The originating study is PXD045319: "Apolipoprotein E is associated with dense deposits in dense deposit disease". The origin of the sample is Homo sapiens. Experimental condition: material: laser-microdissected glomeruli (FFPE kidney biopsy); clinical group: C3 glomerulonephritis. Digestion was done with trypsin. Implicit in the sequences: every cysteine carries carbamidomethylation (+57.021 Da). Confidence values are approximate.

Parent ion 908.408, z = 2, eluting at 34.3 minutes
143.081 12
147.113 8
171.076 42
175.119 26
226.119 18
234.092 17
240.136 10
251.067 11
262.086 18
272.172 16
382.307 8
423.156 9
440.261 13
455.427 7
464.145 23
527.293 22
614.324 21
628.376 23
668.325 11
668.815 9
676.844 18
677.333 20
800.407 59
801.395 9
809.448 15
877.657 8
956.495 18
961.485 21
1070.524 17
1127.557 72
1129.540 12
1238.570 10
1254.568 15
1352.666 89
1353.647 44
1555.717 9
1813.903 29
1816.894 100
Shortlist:
1. CTSDPQGNGVWSSPAPR [0.99]
Monoisotopic mass: 1814.8006 Da
Bonds covered: 10 of 16
Organism: Homo sapiens
Observed mass: 1814.801 Da
Annotated peaks:
175.12  y1
226.12  int. PQ
234.09  a2
262.09  b2
272.17  y2
440.26  y4
464.15  b4
527.29  y5
614.32  y6
668.33  y13-NH3²⁺
676.84  y13²⁺
800.41  y7
956.50  y9
1127.56  y11
1352.67  y13